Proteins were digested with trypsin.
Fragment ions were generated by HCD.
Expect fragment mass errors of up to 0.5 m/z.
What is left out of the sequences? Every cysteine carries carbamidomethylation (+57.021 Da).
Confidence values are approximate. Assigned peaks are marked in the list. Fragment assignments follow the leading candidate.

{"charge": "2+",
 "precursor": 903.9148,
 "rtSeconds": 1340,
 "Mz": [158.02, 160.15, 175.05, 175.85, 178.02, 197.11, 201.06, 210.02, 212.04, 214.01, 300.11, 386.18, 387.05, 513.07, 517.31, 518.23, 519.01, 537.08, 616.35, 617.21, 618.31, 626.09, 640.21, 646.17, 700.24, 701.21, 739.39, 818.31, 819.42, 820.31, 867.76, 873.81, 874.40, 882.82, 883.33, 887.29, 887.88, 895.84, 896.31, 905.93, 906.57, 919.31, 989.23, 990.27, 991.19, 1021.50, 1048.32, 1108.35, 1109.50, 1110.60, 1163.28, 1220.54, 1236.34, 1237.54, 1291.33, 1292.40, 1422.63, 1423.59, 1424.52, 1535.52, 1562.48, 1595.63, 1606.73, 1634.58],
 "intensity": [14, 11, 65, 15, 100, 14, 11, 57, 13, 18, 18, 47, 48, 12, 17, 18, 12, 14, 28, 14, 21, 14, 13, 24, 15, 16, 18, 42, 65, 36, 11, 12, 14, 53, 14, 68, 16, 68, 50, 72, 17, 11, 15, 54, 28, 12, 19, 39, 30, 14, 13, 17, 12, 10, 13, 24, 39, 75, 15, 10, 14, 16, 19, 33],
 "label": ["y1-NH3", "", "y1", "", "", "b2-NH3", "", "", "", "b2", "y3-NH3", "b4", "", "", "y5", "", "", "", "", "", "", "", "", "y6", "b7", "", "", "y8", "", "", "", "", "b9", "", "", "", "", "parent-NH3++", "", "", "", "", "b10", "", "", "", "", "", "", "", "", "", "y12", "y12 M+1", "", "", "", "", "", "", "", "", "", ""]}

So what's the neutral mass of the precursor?
A neutral mass of 1805.815 Da follows from (m/z − 1.00728) × 2.

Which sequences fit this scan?
GRGDGQESSDTAETVAAR (0.99)

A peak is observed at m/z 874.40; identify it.
m/z 874.40: b9, the first 9 residues (GRGDGQESS), charge 1+.

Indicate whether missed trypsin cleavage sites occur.
Cleavage did not occur after R2; the total is 1.

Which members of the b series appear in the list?
b2, b4, b7, b9 and b10.

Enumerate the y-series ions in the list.
y1, y5, y6, y8 and y12.